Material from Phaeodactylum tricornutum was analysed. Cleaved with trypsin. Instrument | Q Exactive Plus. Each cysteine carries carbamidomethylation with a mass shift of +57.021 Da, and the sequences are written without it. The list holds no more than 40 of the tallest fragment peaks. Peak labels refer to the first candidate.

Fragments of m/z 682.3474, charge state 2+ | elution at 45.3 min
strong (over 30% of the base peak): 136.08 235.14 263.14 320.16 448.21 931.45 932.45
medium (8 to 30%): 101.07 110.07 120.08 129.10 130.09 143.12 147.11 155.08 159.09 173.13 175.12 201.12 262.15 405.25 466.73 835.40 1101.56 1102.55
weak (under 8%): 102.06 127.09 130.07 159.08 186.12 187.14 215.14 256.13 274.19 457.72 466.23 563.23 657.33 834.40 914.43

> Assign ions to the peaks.
y1 = 175.12, y2 = 262.15, y4 = 448.21, y8 = 834.40, y9 = 931.45, y9^2 = 466.23, y11 = 1101.56, b2 = 263.14, b3 = 320.16, a2 = 235.14, int. PG-CO = 127.09, int. PG = 155.08, int. GT = 159.08, int. TL-CO = 187.14, int. TL = 215.14, int. PGT = 256.13, immonium E = 102.06, immonium Y = 136.08

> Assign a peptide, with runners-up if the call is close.
YVGLPGTLDGESR (prob. 99%)

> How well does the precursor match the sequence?
The m/z calculates to 682.3462, so the error is +1.7 ppm.